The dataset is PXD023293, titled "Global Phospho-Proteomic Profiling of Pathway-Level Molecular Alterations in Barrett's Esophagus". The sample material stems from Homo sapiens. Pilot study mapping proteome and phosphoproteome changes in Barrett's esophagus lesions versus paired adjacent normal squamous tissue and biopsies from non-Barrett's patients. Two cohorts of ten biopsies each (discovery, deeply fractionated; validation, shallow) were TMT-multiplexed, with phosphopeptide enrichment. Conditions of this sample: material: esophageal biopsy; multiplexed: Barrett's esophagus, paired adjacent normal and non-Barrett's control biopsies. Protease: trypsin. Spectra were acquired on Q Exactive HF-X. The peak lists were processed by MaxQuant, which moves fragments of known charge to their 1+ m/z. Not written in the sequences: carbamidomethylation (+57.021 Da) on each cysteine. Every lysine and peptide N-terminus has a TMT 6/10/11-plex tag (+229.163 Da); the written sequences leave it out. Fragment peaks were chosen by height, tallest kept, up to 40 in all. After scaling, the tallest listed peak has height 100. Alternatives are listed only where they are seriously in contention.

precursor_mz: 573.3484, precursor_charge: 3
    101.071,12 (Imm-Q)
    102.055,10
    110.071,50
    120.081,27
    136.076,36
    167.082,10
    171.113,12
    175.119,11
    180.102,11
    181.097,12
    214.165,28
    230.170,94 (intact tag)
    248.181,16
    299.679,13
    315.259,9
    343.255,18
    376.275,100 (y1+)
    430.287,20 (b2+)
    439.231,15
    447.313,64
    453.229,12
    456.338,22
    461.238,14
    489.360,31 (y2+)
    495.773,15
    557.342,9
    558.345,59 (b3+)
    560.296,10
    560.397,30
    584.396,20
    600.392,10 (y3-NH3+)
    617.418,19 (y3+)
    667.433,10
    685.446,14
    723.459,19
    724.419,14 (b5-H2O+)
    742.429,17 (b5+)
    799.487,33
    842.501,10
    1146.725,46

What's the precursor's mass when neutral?
1717.023 Da. Working: subtract the proton mass 1.00728 from the m/z, then multiply by 3.

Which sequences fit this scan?
* SLQPSVLM[Oxidation]QLK [0.98]

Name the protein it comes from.
COMM domain-containing protein 5 (COMMD5, Q9GZQ3), residues 171 to 181.

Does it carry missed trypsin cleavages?
Zero missed sites.

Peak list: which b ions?
b2, b3 and b5.